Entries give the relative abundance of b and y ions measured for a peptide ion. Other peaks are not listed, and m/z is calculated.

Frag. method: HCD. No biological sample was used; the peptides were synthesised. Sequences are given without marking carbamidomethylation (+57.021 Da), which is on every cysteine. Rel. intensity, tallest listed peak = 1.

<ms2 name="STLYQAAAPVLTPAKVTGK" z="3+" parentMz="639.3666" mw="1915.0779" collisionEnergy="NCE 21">
<masses>147.113 189.087 302.171 350.721 401.245 465.234 555.848 591.366 593.293 626.885 662.403 664.330 700.435 726.433 735.367 801.483 807.964 864.506 914.567 1110.688</masses>
<heights>0.033 0.232 0.243 0.028 0.027 0.176 0.161 0.158 0.090 0.487 0.837 0.068 0.074 1.000 0.025 0.042 0.978 0.391 0.033 0.065</heights>
<label>"y1+" "b2+" "b3+" "y7++" "y8++" "b4+" "y11++" "y12++" "b5+" "y13++" "y14++" "b6+" "y7+" "y15++" "b7+" "y8+" "y16++" "y17++" "y9+" "y11+"</label>
</ms2>

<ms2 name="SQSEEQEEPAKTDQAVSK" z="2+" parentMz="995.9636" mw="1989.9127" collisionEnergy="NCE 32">
<masses>147.113 216.098 234.145 303.130 333.213 404.250 432.173 532.309 561.215 647.336 689.274 748.384 780.381 818.316 829.861 844.902 876.479 888.418 947.359 1044.568 1115.449 1173.611 1302.654 1344.591 1430.712 1459.618 1559.755 1587.677</masses>
<heights>0.128 0.391 0.648 0.136 0.226 0.155 0.087 0.210 0.163 0.126 0.098 0.244 0.094 0.142 0.063 0.072 0.149 0.181 0.127 1.000 0.052 0.240 0.199 0.049 0.116 0.058 0.082 0.059</heights>
<label>"y1+" "b2+" "y2+" "b3+" "y3+" "y4+" "b4+" "y5+" "b5+" "y6+" "b6+" "y7+" "y14++" "b7+" "b15++" "y15++" "y8+" "y16++" "b8+" "y10+" "b10+" "y11+" "y12+" "b12+" "y13+" "b13+" "y14+" "b14+"</label>
</ms2>

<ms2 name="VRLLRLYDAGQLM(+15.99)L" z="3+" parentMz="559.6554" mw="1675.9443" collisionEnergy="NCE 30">
<masses>132.102 256.177 279.137 319.727 392.221 457.800 515.314 550.832 579.343 643.372 699.914 773.432 1285.738</masses>
<heights>0.078 0.004 0.123 0.003 0.017 0.004 0.117 0.050 0.143 1.000 0.677 0.157 0.003</heights>
<label>"y1+" "b2+" "y2+" "b5++" "y3+" "b7++" "b8++" "b9++" "b10++" "b11++" "b12++" "b13++" "b11+"</label>
</ms2>

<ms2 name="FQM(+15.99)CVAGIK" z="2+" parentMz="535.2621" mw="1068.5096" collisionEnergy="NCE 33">
<masses>147.113 260.197 276.134 317.218 324.181 388.255 397.699 423.170 461.728 487.324 583.200 647.354 682.269 753.306 794.390 810.327 922.448</masses>
<heights>0.435 0.078 0.718 0.334 0.016 0.476 0.078 0.095 0.258 0.160 0.027 0.501 0.021 0.008 1.000 0.030 0.074</heights>
<label>"y1+" "y2+" "b2+" "y3+" "y6++" "y4+" "y7++" "b3+" "y8++" "y5+" "b4+" "y6+" "b5+" "b6+" "y7+" "b7+" "y8+"</label>
</ms2>

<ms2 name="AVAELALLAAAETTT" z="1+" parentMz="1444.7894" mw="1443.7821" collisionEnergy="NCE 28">
<masses>484.277 555.314 668.398 777.399 781.482 852.519 890.483 923.556 994.593 1123.636 1224.683 1325.731</masses>
<heights>0.079 0.339 0.722 0.040 0.827 1.000 0.035 0.917 0.478 0.213 0.071 0.027</heights>
<label>"b5+" "b6+" "b7+" "y8+" "b8+" "b9+" "y9+" "b10+" "b11+" "b12+" "b13+" "b14+"</label>
</ms2>

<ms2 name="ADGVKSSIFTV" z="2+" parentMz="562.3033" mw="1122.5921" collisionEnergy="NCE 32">
<masses>118.086 187.071 219.134 244.093 558.288 645.320 758.404 781.445 905.473</masses>
<heights>0.562 0.107 1.000 0.126 0.109 0.270 0.640 0.091 0.415</heights>
<label>"y1+" "b2+" "y2+" "b3+" "b6+" "b7+" "b8+" "y7+" "b9+"</label>
</ms2>

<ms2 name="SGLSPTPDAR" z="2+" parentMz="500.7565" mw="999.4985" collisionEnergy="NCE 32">
<masses>145.061 175.119 246.156 258.145 280.145 328.672 345.177 361.183 372.188 458.236 543.277 559.283 656.336 743.368 856.452 913.474</masses>
<heights>0.046 0.033 0.348 0.305 0.025 0.193 0.173 0.011 0.094 0.226 0.005 0.099 1.000 0.419 0.013 0.005</heights>
<label>"b2+" "y1+" "y2+" "b3+" "y5++" "y6++" "b4+" "y3+" "y7++" "y4+" "b6+" "y5+" "y6+" "y7+" "y8+" "y9+"</label>
</ms2>

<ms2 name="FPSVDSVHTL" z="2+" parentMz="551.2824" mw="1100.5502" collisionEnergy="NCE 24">
<masses>132.102 233.150 245.128 332.160 370.208 429.222 435.211 477.748 485.735 671.336 770.404 857.436 869.415 954.489</masses>
<heights>0.232 0.229 0.187 0.051 0.074 0.039 0.159 1.000 0.185 0.199 0.092 0.459 0.110 0.118</heights>
<label>"y1+" "y2+" "b2+" "b3+" "y3+" "y8++" "b8++" "y9++" "b9++" "y6+" "y7+" "y8+" "b8+" "y9+"</label>
</ms2>

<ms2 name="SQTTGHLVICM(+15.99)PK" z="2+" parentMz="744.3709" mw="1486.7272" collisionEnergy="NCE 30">
<masses>216.098 244.166 551.232 586.302 636.826 664.316 725.358 763.384 824.426 876.468 937.510 1013.527 1070.549 1097.541 1171.596 1272.644</masses>
<heights>0.479 1.000 0.102 0.127 0.389 0.347 0.312 0.440 0.377 0.317 0.140 0.096 0.139 0.120 0.106 0.152</heights>
<label>"b2+" "y2+" "y4+" "y10++" "y11++" "y5+" "b7+" "y6+" "b8+" "y7+" "b9+" "y8+" "y9+" "b10+" "y10+" "y11+"</label>
</ms2>

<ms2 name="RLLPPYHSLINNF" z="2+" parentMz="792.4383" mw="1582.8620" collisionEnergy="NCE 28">
<masses>166.086 270.192 280.129 383.277 394.172 439.256 480.329 482.772 507.256 539.314 577.382 595.856 620.340 652.877 707.372 709.899 740.445 844.431 877.504 964.536 1007.495 1077.620 1104.547 1190.704 1201.600 1304.747 1314.684</masses>
<heights>0.032 0.059 0.097 0.675 0.115 0.290 0.082 1.000 0.049 0.565 0.016 0.484 0.018 0.480 0.025 0.394 0.333 0.081 0.327 0.132 0.014 0.179 0.040 0.206 0.232 0.062 0.014</heights>
<label>"y1+" "b2+" "y2+" "b3+" "y3+" "b7++" "b4+" "b8++" "y4+" "b9++" "b5+" "b10++" "y5+" "b11++" "y6+" "b12++" "b6+" "y7+" "b7+" "b8+" "y8+" "b9+" "y9+" "b10+" "y10+" "b11+" "y11+"</label>
</ms2>

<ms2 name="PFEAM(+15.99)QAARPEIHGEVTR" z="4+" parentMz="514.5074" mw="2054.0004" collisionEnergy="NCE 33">
<masses>175.119 245.128 276.167 349.683 374.171 375.235 406.225 445.208 488.595 498.910 504.278 509.742 517.917 519.272 537.607 560.931 561.286 561.299 592.244 597.323 604.300 622.790 632.841 653.323 668.360 679.332 698.358 732.389 805.907 811.442 841.426 905.947 1037.537</masses>
<heights>0.085 0.254 0.030 0.401 0.097 0.085 0.214 0.056 0.040 0.030 0.091 0.046 0.026 0.074 0.137 0.018 1.000 1.000 0.011 0.072 0.216 0.229 0.235 0.400 0.395 0.115 0.125 0.402 0.158 0.025 0.229 0.053 0.038</heights>
<label>"y1+" "b2+" "y2+" "y6++" "b3+" "y3+" "y7++" "b4+" "y13+++" "b13+++" "y4+" "b9++" "b14+++" "y9++" "y14+++" "b15+++" "y15+++" "y5+" "b5+" "y10++" "y16+++" "b11++" "y11++" "y17+++" "y12++" "b12++" "y6+" "y13++" "y14++" "y7+" "y15++" "y16++" "y9+"</label>
</ms2>

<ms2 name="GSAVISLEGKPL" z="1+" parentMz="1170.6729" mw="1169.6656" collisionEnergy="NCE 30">
<masses>216.098 229.155 315.166 357.250 414.271 428.250 515.282 543.314 628.366 743.430 757.409 814.430 942.525</masses>
<heights>0.054 0.353 1.000 0.132 0.197 0.483 0.589 0.149 0.236 0.139 0.155 0.131 0.202</heights>
<label>"b3+" "y2+" "b4+" "y3+" "y4+" "b5+" "b6+" "y5+" "b7+" "y7+" "b8+" "b9+" "b10+"</label>
</ms2>